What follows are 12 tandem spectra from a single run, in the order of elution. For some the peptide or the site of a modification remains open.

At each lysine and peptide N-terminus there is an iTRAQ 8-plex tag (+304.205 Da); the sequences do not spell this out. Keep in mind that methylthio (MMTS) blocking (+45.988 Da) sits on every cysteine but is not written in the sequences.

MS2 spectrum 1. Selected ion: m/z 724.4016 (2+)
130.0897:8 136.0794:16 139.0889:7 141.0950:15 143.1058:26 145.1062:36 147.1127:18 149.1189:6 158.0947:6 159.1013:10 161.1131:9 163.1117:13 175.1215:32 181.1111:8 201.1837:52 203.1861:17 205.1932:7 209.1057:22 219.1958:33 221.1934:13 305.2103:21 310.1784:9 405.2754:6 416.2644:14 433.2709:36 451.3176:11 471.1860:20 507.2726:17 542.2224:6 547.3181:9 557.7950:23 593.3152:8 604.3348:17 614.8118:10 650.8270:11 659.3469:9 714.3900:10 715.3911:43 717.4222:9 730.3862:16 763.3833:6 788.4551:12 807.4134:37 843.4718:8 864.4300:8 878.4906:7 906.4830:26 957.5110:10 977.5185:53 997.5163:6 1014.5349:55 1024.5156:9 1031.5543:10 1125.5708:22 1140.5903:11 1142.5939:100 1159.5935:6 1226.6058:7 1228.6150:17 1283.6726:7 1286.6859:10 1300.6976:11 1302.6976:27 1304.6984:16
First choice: QGNLANEQLR at M+1 (99%)
Protein match: Acyl-coenzyme A oxidase (LLUT_LOCUS14793, A0AAV1WXY2); Precursor neutral mass: 1446.789 Da (M+1 peak); Residues the ladder does not order: N6-E7
Explained peaks:
158.0947 → y1-NH3
175.1215 → y1
405.2754 → a1
416.2644 → y3
433.2709 → b1
604.3348 → b3
659.3469 → y5
715.3911 → prec-NH3²⁺
717.4222 → b4
730.3862 → y6
788.4551 → b5
843.4718 → y7
957.5110 → y8
997.5163 → y9-NH3
1014.5349 → y9
1031.5543 → b7
1142.5939 → b8-NH3
1159.5935 → b8

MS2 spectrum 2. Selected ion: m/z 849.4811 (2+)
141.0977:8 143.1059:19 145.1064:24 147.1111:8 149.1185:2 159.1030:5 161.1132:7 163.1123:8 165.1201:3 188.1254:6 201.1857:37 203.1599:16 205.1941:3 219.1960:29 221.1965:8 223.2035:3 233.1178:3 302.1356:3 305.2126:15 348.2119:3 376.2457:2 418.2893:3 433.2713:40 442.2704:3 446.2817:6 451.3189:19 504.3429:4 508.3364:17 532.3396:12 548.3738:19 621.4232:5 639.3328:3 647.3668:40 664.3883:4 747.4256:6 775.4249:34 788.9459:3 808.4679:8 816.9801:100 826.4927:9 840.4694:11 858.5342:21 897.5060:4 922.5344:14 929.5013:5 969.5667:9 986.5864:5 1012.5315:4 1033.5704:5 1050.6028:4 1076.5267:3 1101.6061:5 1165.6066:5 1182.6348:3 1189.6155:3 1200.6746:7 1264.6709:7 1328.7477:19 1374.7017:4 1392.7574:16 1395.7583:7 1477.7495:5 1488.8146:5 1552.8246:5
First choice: QVDQPGM[Oxidation]IGK at M+1 (98%)
Precursor neutral mass: 1696.948 Da (M+1 peak); Residues the ladder does not order: P5-G6
Explained peaks:
305.2126 → cleaved tag
433.2713 → b1
451.3189 → y1
504.3429 → a2
508.3364 → y2
532.3396 → b2
621.4232 → y3
647.3668 → b3
747.4256 → a4
775.4249 → b4
816.9801 → prec-CH4SO²⁺
840.4694 → prec-NH3²⁺
858.5342 → y6-CH4SO
922.5344 → y6
929.5013 → b6
1012.5315 → b7-CH4SO
1033.5704 → y7-NH3
1050.6028 → y7
1076.5267 → b7
1165.6066 → y8
1182.6348 → b9-CH4SO
1189.6155 → b8
1264.6709 → y9

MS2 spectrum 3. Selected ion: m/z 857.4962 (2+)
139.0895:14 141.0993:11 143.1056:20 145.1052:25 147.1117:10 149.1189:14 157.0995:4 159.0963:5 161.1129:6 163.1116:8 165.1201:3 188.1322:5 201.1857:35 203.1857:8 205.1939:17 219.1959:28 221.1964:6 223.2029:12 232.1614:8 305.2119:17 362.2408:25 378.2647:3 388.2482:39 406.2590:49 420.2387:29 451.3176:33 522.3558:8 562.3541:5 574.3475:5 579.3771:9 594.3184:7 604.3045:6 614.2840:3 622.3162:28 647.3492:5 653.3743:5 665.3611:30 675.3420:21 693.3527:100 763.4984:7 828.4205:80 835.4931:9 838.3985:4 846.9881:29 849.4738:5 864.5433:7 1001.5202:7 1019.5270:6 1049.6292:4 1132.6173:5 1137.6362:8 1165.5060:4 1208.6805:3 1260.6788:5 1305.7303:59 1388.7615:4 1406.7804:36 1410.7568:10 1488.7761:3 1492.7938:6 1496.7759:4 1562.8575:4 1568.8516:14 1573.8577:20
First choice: TPAGSETALQK at M+3 (99%)
Precursor neutral mass: 1712.978 Da (M+3 peak); Residues the ladder does not order: G4-E6
Explained peaks:
305.2119 → cleaved tag
378.2647 → a1
406.2590 → b1
451.3176 → y1
562.3541 → y2-NH3
574.3475 → b3
579.3771 → y2
653.3743 → y10²⁺
763.4984 → y4
846.9881 → prec-H2O²⁺
864.5433 → y5
1001.5202 → b8-H2O
1019.5270 → b8
1132.6173 → b9
1137.6362 → y8
1208.6805 → y9
1260.6788 → b10
1305.7303 → y10

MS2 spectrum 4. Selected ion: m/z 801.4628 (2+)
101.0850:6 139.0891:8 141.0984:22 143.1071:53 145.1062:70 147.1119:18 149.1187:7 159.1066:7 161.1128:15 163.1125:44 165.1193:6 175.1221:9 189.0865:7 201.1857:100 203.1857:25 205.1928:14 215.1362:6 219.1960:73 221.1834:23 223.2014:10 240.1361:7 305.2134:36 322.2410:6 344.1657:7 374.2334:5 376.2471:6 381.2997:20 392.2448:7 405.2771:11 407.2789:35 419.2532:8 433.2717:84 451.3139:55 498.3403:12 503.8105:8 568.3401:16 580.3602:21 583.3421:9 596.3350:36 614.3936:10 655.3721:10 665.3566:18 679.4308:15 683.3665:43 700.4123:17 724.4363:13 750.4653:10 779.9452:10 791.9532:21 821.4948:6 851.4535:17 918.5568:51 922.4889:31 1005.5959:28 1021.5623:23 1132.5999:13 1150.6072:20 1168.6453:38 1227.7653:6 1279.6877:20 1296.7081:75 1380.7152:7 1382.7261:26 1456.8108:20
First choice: QYSPAAVEK at M+1 (99%)
Precursor neutral mass: 1600.911 Da (M+1 peak); Residues the ladder does not order: none
Explained peaks:
240.1361 → int PAA
305.2134 → cleaved tag
405.2771 → a1
433.2717 → b1
451.3139 → y1
568.3401 → a2
580.3602 → y2
596.3350 → b2
655.3721 → a3
665.3566 → b3-H2O
679.4308 → y3
683.3665 → b3
750.4653 → y4
791.9532 → prec-H2O²⁺
821.4948 → y5
851.4535 → b5
918.5568 → y6
922.4889 → b6
1005.5959 → y7
1021.5623 → b7
1132.5999 → b8-H2O
1150.6072 → b8
1168.6453 → y8

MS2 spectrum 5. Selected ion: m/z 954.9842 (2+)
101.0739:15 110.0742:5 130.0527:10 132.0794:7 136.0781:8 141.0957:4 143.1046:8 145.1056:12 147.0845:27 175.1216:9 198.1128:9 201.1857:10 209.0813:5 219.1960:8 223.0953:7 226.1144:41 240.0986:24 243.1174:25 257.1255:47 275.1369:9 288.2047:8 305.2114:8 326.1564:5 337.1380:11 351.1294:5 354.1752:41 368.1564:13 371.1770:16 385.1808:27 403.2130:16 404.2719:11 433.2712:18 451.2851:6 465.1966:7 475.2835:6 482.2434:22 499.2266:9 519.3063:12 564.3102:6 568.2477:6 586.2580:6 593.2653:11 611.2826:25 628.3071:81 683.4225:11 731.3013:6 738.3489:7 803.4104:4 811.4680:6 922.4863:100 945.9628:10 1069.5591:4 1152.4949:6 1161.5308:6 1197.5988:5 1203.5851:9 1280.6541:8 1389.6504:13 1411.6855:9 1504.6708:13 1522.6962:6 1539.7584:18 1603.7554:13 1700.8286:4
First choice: QMM[Oxidation]QEEQPLQVAR at M+1 (70%)
Precursor neutral mass: 1907.954 Da (M+1 peak)
Explained peaks:
175.1216 → y1
305.2114 → cleaved tag
433.2712 → b1
564.3102 → b2
683.4225 → y6
738.3489 → y12²⁺
811.4680 → y7
922.4863 → prec-CH4SO²⁺
945.9628 → prec-NH3²⁺
1069.5591 → y9
1197.5988 → y10
1280.6541 → y11-CH4SO
1411.6855 → y12-CH4SO

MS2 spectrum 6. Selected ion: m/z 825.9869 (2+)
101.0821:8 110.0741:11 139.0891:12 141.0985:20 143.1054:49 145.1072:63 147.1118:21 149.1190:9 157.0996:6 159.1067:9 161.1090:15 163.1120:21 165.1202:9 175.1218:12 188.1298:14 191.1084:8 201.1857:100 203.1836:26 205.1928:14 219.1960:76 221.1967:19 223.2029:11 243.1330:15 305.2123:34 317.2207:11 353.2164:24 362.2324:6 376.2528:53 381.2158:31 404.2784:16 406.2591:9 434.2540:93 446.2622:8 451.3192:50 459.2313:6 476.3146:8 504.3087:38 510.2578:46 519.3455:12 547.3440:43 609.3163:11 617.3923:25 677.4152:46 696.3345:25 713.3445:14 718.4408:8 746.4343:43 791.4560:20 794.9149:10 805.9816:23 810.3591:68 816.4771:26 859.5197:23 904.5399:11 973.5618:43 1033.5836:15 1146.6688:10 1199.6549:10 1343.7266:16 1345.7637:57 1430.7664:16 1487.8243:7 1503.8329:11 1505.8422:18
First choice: AQIEINPEK at M+1 (99%)
Protein match: AP-4 complex subunit epsilon (Lalb_Chr16g0391781, A0A6A4P7N1); Precursor neutral mass: 1649.959 Da (M+1 peak); Residues the ladder does not order: P7-E8
Explained peaks:
305.2123 → cleaved tag
376.2528 → b1
451.3192 → y1
476.3146 → a2
504.3087 → b2
617.3923 → b3
677.4152 → y3
718.4408 → a4
746.4343 → b4
791.4560 → y4
816.4771 → prec-H2O²⁺
859.5197 → b5
904.5399 → y5
973.5618 → b6
1033.5836 → y6
1146.6688 → y7
1199.6549 → b8

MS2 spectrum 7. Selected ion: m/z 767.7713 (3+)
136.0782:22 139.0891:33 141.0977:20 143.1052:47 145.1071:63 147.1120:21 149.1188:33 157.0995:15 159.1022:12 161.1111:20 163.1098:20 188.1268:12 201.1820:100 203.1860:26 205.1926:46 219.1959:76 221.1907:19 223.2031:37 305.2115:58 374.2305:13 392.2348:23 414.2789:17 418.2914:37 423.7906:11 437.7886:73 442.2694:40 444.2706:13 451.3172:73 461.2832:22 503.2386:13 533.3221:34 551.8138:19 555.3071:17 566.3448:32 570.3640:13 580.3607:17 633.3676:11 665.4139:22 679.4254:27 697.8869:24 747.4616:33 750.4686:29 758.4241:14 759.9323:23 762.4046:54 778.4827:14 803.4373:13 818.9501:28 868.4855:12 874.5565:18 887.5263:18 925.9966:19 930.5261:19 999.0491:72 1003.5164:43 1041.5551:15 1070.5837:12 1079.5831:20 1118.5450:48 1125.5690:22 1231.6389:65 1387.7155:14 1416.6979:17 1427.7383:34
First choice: HKPMYEEIAE[Methyl]K (55%)
Precursor neutral mass: 2300.292 Da
Explained peaks:
136.0782 → Imm-Y
305.2115 → cleaved tag
414.2789 → a1
437.7886 → b2²⁺
442.2694 → b1
451.3172 → y1
633.3676 → b5²⁺
665.4139 → y3
697.8869 → b6²⁺
762.4046 → b7²⁺
818.9501 → b8²⁺
874.5565 → b2
925.9966 → b10²⁺
930.5261 → y10²⁺
1427.7383 → y9

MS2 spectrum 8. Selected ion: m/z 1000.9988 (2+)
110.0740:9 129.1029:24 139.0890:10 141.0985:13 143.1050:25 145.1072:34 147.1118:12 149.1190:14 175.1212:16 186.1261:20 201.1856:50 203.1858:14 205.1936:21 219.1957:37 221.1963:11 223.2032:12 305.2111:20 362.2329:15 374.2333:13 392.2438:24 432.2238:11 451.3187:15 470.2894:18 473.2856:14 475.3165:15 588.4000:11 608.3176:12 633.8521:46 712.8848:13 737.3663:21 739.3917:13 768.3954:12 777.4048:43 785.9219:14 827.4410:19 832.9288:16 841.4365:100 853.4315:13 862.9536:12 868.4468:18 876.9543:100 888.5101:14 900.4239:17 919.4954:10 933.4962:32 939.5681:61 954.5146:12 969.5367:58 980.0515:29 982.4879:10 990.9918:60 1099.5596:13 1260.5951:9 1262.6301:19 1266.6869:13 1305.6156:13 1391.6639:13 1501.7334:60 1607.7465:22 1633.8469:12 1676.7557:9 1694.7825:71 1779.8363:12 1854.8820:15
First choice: SSEEYVFNHENLAR at M+2 (99%)
Precursor neutral mass: 1999.983 Da (M+2 peak); Residues the ladder does not order: S2-E3, V6-F7, H9-E10, N11-A13
Explained peaks:
110.0740 → Imm-H
175.1212 → y1
305.2111 → cleaved tag
392.2438 → b1
473.2856 → y4
608.3176 → b3
737.3663 → b4
739.3917 → y6
853.4315 → y7
900.4239 → b5
982.4879 → y8-H2O
990.9918 → prec-H2O²⁺
1099.5596 → y9
1260.5951 → b8
1262.6301 → y10
1391.6639 → y11
1607.7465 → y13

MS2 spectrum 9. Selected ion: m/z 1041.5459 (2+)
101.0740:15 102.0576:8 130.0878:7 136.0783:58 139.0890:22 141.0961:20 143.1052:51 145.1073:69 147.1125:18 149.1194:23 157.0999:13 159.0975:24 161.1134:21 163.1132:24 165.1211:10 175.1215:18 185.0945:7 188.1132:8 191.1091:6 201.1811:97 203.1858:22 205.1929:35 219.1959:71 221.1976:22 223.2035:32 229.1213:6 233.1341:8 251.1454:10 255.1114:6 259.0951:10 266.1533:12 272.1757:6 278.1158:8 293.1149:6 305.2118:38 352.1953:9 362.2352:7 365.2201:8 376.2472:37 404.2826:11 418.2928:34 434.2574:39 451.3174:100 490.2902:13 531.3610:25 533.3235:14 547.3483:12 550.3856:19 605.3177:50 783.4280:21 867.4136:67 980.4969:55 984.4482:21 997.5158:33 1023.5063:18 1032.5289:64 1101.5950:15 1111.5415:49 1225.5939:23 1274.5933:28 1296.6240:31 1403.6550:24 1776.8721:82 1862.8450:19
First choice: ANDFDLMYEQVK at M+1 (99%)
Precursor neutral mass: 2081.077 Da (M+1 peak); Residues the ladder does not order: F4-D5
Explained peaks:
136.0783 → Imm-Y
305.2118 → cleaved tag
376.2472 → b1
451.3174 → y1
490.2902 → b2
550.3856 → y2
605.3177 → b3
867.4136 → b5
980.4969 → b6
1032.5289 → prec-NH3²⁺
1101.5950 → y6
1111.5415 → b7
1274.5933 → b8
1403.6550 → b9

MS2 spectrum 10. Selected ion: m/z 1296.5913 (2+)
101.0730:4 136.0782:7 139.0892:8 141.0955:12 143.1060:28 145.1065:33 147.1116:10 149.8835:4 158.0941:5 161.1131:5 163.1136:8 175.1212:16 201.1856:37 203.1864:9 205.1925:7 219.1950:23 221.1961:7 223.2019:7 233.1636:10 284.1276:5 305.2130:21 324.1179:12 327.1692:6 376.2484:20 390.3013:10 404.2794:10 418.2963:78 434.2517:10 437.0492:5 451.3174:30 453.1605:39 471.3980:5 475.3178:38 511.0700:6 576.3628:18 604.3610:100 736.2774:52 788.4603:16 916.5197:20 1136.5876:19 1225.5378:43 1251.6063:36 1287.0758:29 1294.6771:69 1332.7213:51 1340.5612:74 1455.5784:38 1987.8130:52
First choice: LGEPSQGYDDFAASLPADECR at M+1 (99%)
Protein match: Putative ADF/Cofilin, ADF-H/Gelsolin-like domain-containing protein (Lalb_Chr18g0057681, A0A6A5P0B9); Precursor neutral mass: 2591.168 Da (M+1 peak); Residues the ladder does not order: P4-Q6, G7-Y8, F11-L15, P16-D18
Explained peaks:
136.0782 → Imm-Y
158.0941 → y1-NH3
175.1212 → y1
305.2130 → cleaved tag
324.1179 → y2
390.3013 → a1
418.2963 → b1
453.1605 → y3
475.3178 → b2
576.3628 → a3
604.3610 → b3
736.2774 → y6
916.5197 → b6
1136.5876 → b8
1225.5378 → y11
1251.6063 → b9
1287.0758 → prec-H2O²⁺
1340.5612 → y12
1455.5784 → y13
1987.8130 → y18

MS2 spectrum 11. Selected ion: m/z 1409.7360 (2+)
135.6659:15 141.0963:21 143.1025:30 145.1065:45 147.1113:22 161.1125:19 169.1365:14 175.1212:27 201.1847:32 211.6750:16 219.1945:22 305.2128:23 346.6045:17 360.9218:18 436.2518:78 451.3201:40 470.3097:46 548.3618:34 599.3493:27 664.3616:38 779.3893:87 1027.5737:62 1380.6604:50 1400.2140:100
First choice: MLDDGSLTENPVVDEVTVEPVVR at M+1 (90%)
Protein match: Actin-related protein 7 (LLUT_LOCUS27245, A0AAV1XWJ8); Precursor neutral mass: 2817.457 Da (M+1 peak); Residues the ladder does not order: L2-D3, G5-N10, P11-D14, E15-V18, P20-V22
Explained peaks:
175.1212 → y1
305.2128 → cleaved tag
436.2518 → b1
470.3097 → y4
599.3493 → y5
664.3616 → b3
779.3893 → b4
1027.5737 → y9
1380.6604 → b10
1400.2140 → prec-H2O²⁺

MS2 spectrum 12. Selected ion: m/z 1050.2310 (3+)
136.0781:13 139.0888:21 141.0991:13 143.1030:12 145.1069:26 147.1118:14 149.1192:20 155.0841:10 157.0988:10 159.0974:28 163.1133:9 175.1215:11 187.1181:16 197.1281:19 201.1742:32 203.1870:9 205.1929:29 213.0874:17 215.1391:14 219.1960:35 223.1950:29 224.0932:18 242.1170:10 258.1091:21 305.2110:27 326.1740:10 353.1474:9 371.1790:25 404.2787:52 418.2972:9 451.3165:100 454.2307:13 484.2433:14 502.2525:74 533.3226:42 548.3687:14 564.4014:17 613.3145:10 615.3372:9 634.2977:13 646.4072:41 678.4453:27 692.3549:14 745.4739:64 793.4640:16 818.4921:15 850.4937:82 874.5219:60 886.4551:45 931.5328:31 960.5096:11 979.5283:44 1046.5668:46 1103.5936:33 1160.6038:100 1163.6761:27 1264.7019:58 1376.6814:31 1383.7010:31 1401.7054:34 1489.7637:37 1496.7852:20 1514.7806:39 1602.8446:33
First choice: VEVVEGN[Deamidated]GGPGTIQQ[Deamidated]ITIAEGDNIK (55%) / VEVVEGN[Deamidated]GGPGTIQ[Deamidated]QITIAEGDNIK (35%) / VEVVEGN[Deamidated]GGPGTIQQITIAEGDNIK at M+1 (5%)
Protein match: Putative START-like domain, Bet v I type allergen (Lalb_Chr18g0059051, A0A6A4NRV5); Precursor neutral mass: 3147.671 Da
Explained peaks for the first candidate:
258.1091 → int AEG
305.2110 → cleaved tag
404.2787 → b1
451.3165 → y1
533.3226 → b2
564.4014 → y2
678.4453 → y3
793.4640 → y4
850.4937 → y5
979.5283 → y6
1163.6761 → y8
1264.7019 → y9
1383.7010 → b12-H2O
1401.7054 → b12
1496.7852 → b13-H2O
1514.7806 → b13

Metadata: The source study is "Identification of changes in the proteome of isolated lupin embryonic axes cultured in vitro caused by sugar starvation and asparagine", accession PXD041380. Species in the dataset: Lupinus albus and Lupinus mutabilis. Recorded for this sample: material: embryonic axes; time: 96 h in vitro culture; medium: Heller medium. Enzymatic digestion was performed using trypsin. Analysis was carried out on Q Exactive.